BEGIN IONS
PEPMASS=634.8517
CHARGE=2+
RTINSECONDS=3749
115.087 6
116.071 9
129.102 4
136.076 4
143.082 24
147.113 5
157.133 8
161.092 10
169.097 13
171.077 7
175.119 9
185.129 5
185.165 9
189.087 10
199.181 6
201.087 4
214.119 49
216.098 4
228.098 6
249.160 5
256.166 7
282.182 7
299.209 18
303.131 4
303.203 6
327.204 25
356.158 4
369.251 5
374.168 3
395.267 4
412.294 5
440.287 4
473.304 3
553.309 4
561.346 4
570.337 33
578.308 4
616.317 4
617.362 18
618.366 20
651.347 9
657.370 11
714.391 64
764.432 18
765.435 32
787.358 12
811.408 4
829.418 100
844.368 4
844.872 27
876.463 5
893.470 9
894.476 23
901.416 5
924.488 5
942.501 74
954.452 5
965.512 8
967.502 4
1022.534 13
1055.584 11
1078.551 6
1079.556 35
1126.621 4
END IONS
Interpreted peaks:
y1: 175.119
y5: 570.337
y6: 657.370
y7: 714.391
y8: 829.418
y9: 942.501
y10: 1055.584
y11: 1126.621
b2: 143.082
b3: 214.119
b4: 327.204
b5: 440.287
y5-NH3: 553.309
y8-H2O: 811.408
y9-H2O: 924.488
a2: 115.087
a4: 299.209
a5: 412.294
int AL-CO: 157.133
int PA: 169.097
int AL: 185.129
int AAL: 256.166
int AALL: 369.251
Top candidate: AAALLDGSPAQVR
Match probability: 99%
Bond coverage: 8 of 12 | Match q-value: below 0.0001 | Protein match: UDP-N-acetylmuramoylalanine--D-glutamate ligase (murD, P9WJL5) | Location: 234-246 | Organism: Mycobacterium tuberculosis | Observed mass: 1267.689 Da

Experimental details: Biological source: Mycobacterium tuberculosis H37Rv. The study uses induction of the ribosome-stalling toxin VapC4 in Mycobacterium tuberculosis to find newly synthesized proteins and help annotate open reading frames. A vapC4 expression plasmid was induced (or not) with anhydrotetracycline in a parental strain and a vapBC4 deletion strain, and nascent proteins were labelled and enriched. Digestion: trypsin. Acquired on Orbitrap Eclipse.